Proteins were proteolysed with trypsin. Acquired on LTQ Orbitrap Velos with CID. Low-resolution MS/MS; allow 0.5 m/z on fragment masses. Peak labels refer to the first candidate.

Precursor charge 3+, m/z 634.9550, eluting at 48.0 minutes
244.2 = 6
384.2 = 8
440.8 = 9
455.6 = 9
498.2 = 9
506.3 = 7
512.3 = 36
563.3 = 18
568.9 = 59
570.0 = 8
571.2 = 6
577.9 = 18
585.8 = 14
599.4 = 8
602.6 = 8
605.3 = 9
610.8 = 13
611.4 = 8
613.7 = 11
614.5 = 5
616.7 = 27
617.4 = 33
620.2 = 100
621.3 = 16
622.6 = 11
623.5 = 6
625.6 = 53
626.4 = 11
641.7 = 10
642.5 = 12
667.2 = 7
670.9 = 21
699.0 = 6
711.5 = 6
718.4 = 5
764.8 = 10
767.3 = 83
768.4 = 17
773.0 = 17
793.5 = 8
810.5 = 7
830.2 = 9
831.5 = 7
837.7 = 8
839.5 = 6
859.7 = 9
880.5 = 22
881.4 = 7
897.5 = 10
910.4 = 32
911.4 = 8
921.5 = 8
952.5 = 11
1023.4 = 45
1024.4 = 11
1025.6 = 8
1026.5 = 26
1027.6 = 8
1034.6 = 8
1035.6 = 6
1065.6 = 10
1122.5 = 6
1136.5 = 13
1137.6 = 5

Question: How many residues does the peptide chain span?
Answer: Number of residues: 18.

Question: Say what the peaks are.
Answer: 244.2 [y2 +PK], 506.3 [y4 +M(ox)D], 563.3 [y5 +G], 620.2 [y6 +G], 767.3 [y7 +F], 384.2 [y7++], 880.5 [y8 +I], 440.8 [y8++], 1122.5 [y10 +EI], 667.2 [b6], 910.4 [b9 +GGE], 455.6 [b9++], 1023.4 [b10 +I], 512.3 [b10++], 1136.5 [b11 +I], 568.9 [b11++], 642.5 [b12++ +F], 670.9 [b13++ +G], 773.0 [b15++ +GM(ox)], 621.3 [y6 iso1], 768.4 [y7 iso1], 881.4 [y8 iso1], 911.4 [b9 iso1], 1024.4 [b10 iso1], 1137.6 [b11 iso1]

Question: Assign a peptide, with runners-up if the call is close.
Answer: HVDEGEGGEIIFGGM(ox)DPK
Match confidence: 99%
Could also be: none

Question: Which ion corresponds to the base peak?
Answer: The ion at m/z 620.2 is y6, corresponding to the last 6 residues (GGMDPK), charge 1+.

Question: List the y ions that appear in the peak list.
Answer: y2, y4, y5, y6, y7, y8 and y10.